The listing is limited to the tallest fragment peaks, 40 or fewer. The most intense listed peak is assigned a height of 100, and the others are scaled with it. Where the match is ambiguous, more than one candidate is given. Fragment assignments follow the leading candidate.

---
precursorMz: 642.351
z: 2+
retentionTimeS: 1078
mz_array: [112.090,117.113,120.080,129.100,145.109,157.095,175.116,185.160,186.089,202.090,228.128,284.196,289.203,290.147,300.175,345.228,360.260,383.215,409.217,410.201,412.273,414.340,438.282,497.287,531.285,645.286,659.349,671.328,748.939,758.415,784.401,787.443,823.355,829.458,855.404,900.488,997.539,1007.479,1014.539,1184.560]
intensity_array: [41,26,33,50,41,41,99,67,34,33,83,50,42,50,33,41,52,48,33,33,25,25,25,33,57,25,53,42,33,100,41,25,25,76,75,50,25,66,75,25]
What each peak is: 175.116 is y1; 345.228 is y3; 531.285 is y5; 659.349 is y6; 758.415 is y7; 829.458 is y8; 900.488 is y9; 1014.539 is y10; 157.095 is b2; 997.539 is y10-NH3; 129.100 is a2
Top hit: GVLNAAVQGELGR
ID confidence: 99%
Mods: none | Elemental formula: C54H94N18O18 | Monoisotopic mass: 1282.6993 Da | Backbone bonds with an ion: 9 of 12 | Source protein: Alpha-amylase (COLO4_26508, A0A1R3HX08) | Protein positions: 260-272 | Protein's organism: Corchorus olitorius | Neutral mass: 1282.687 Da

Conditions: organism=Corchorus olitorius. Experimental condition: run type: fraction series; material: seedling extracellular matrix; extract: CaCl2-extracted cell wall proteins; itraq mix: uninfected control (114), Macrophomina phaseolina infected 24 h (115), 48 h (116), 96 h (117); fraction: SCX fraction 8. The proteins underwent trypsin digestion. The mass spectrometer used for acquisition was TripleTOF 6600.